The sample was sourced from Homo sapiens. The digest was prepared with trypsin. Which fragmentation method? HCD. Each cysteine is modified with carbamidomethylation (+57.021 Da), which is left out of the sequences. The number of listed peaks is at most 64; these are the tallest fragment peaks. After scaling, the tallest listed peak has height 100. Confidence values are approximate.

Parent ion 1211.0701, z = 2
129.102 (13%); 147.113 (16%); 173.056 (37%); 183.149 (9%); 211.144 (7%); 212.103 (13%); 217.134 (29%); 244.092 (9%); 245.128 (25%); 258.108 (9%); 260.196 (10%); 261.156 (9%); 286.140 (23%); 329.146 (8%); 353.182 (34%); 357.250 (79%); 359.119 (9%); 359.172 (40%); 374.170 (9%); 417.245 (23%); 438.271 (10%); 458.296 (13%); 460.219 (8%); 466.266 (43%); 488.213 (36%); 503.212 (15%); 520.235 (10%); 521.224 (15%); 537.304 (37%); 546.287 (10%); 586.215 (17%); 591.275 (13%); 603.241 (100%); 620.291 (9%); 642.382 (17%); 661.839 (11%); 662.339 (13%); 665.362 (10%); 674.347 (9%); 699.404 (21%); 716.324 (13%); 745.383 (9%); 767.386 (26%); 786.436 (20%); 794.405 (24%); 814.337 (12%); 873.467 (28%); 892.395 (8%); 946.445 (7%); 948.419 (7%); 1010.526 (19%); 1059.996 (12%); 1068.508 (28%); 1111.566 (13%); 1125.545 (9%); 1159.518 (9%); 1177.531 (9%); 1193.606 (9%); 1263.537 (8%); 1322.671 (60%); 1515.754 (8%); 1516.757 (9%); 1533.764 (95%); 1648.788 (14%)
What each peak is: 147.113: y1, 260.196: y2, 357.250: y3, 458.296: y4, 642.382: y6, 699.404: y7, 786.436: y8, 873.467: y9, 1010.526: y10, 1111.566: y11, 1322.671: y13, 661.839: y13++, 1533.764: y15, 767.386: y15++, 1648.788: y16, 946.445: y18++, 1068.508: y20++, 173.056: b1, 286.140: b2, 129.102: y1-H2O, 1515.754: y15-H2O, 1059.996: y20-NH3++, 183.149: internal-IP-CO, 211.144: internal-IP, 212.103: internal-PN, 217.134: internal-PF-CO, 244.092: internal-NE, 245.128: internal-PF, 329.146: internal-SSGP, 359.119: internal-NED, 359.172: internal-PFN, 488.213: internal-PFNE, 603.241: internal-PFNED, 662.339: y13++ isotope, 1516.757: y15-H2O isotope
Putative IDs:
- (+43.01)-EIPFNEDPNPNTHSSGPSTPLK | confident
Chemical formula: C104H157N29O38
Explained intensity: 68%
Cleavages seen: 16 of 21
Observed mass: 2420.126 Da
Order not fixed by the main ion series: P3-F4, N5-E6, P8-N9, P10-N11, P17-S18